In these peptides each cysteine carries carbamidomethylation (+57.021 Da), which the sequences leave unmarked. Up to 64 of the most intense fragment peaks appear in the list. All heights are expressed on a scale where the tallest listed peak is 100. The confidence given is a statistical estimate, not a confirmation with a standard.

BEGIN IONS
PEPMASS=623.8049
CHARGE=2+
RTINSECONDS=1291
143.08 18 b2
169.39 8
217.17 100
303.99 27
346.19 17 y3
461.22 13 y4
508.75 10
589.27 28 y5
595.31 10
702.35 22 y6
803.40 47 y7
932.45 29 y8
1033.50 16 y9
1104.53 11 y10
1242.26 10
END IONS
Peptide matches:
1. AAATETLQDGNR (99%)
Modified residues: none; Elemental formula: C49H83N17O21; Monoisotopic mass: 1245.5949 Da; Mass error: +0.2 ppm; Cleavages seen: 8 of 11; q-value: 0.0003

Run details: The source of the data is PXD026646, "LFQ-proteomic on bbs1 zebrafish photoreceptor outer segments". Organism(s): Danio rerio. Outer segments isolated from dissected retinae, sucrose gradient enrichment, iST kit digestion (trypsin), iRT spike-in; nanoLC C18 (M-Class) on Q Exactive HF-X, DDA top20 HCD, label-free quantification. Sample details: material: photoreceptor outer segments (retina); genotype: wild type sibling; time: adult, 5 months; extract: sucrose gradient enriched outer segments. Protease: trypsin. The fragmentation method was HCD.